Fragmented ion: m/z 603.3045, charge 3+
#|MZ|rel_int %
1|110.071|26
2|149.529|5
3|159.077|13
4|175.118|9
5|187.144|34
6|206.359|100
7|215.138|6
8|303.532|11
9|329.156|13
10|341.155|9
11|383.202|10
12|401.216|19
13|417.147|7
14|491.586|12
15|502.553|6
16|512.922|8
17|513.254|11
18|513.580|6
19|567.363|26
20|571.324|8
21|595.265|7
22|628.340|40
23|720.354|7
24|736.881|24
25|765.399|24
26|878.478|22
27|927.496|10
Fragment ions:
y1 +R: 175.118
y3 +PE: 401.216
y5 +GI: 571.324
y6 +G: 628.340
y7 +H: 765.399
y7++: 383.202
y8 +L: 878.478
y13++: 720.354
y14+++ +P: 512.922
b2 +TG: 159.077
immonium H: 110.071
y14+++ M+1: 513.254
Best candidate: TGIPGM[+15.9949]DEILHGGIPER (99%)
Modifications: oxidation on M6 | Elemental formula: C77H126N22O26S | Calculated monoisotopic mass: 1806.8934 Da | Observed mass: 1806.892 Da

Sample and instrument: The specimen is from Pyrococcus furiosus. Experimental condition: strain: HisOnly; material: His-tag affinity eluate from cell lysate; genotype: plasmid expressing 6xHis-tag only; treatment: pulldown bait: His-tag only (control); time: 12 hours growth; medium: half-strength SME with yeast extract, peptone, pyruvate; setting: 95 °C, anaerobic. The protease used was trypsin. What were the spectra measured on? Q Exactive HF.